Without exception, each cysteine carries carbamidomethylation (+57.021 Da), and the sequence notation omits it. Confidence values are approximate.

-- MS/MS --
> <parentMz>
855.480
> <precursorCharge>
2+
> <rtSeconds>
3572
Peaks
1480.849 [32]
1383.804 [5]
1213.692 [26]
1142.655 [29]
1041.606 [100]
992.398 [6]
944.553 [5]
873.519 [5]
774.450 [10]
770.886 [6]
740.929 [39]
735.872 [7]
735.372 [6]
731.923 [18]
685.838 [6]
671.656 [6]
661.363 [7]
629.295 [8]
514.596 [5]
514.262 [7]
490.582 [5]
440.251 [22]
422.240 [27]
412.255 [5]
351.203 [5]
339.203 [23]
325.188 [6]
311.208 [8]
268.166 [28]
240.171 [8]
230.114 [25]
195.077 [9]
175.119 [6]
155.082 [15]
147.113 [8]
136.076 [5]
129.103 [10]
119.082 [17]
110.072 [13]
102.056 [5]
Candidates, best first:
#1 TQPGLATPAVITVTANR (confidence 99%)
Modifications: none
Chemical formula: C74H128N22O24
Monoisotopic mass: 1708.9472 Da
Intensity explained: 68%
Protein: Lipopolysaccharide-responsive and beige-like anchor protein (LRBA, P50851)
Taxon: Homo sapiens
Measured neutral mass: 1708.945 Da
Marked peaks: int PG (155.082), y1 (175.119), b2 (230.114), int PGL (268.166), int PGLA (339.203), int PGLAT (440.251), y6 (661.363), y15-H2O++ (731.923), y15++ (740.929), y7 (774.450), y8 (873.519), y9 (944.553), y10 (1041.606), y11 (1142.655), y12 (1213.692), y14 (1383.804), y15 (1480.849)

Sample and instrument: Biological source: Homo sapiens. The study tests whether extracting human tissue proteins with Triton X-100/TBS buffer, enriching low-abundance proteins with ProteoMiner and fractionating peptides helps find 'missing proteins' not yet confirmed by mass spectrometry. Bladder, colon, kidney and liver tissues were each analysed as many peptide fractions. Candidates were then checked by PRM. Experimental condition: material: bladder tissue; method: LC-MS/MS, Q Exactive HF. MS2 fragmentation method: HCD.